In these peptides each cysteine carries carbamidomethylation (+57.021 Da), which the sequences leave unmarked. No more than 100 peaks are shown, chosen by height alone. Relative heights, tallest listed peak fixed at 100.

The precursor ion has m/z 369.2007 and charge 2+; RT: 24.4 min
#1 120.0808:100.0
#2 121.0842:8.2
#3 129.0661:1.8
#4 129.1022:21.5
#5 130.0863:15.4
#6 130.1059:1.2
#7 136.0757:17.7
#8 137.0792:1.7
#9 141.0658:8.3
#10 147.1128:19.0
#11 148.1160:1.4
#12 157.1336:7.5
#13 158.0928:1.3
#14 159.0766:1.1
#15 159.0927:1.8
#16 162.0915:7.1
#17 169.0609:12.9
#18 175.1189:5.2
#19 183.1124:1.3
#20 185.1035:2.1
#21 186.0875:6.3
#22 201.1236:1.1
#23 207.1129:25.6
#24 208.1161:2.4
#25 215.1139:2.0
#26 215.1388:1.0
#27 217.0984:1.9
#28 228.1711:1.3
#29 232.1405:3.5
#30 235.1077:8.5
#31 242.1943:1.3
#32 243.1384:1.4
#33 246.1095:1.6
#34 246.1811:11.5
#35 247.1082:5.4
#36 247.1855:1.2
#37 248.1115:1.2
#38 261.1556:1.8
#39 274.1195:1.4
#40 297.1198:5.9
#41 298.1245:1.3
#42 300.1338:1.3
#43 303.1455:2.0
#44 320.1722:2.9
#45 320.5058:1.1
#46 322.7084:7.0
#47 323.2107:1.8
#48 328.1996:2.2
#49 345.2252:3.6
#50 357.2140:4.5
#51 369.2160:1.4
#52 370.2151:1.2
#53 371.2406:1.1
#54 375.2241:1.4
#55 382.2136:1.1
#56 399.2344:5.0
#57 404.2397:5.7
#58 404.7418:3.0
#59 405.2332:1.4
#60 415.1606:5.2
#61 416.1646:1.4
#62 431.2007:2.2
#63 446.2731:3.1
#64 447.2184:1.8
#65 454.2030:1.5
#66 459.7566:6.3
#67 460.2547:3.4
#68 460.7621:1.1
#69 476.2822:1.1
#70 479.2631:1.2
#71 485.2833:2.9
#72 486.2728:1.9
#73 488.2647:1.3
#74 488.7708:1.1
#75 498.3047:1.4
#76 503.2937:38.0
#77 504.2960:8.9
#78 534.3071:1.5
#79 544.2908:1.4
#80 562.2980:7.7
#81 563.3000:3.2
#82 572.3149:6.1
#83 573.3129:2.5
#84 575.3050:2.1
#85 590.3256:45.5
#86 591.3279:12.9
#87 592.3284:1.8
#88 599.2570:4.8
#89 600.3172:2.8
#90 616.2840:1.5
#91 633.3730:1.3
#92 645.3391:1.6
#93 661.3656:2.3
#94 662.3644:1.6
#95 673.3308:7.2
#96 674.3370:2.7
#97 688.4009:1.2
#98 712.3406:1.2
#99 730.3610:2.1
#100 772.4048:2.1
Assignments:
175.12	y1 +R
232.14	y2 +G
345.23	y3 +L
446.27	y4 +T
503.29	y5 +G
590.33	y6 +S
235.11	b2 +FS
158.09	y1-NH3
215.11	y2-NH3
328.20	y3-NH3
485.28	y5-H2O
572.31	y6-H2O
217.10	b2-H2O
274.12	b3-H2O
207.11	a2
141.07	internal GT-H2O
159.08	internal GT
215.14	internal TL
246.11	internal SGT
120.08	F immonium
121.08	F immonium isotope
208.12	a2 isotope
504.30	y5 isotope
573.31	y6-H2O isotope
591.33	y6 isotope
592.33	y6 2nd isotope
Peptide call: FSGTLGR
Conf.: near certain, 99%
Error: +0.1 ppm; Share of listed intensity explained: 52%; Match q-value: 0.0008; Protein match: Phospholipid transfer protein (pltp, A0A8P4GRQ5); Species: Dicentrarchus labrax; Measured neutral mass: 736.387 Da

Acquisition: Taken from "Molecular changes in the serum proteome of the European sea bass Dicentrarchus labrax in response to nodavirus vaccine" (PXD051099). Sample origin: Dicentrarchus labrax. Enzyme: trypsin. Data acquired on Orbitrap Exploris 480.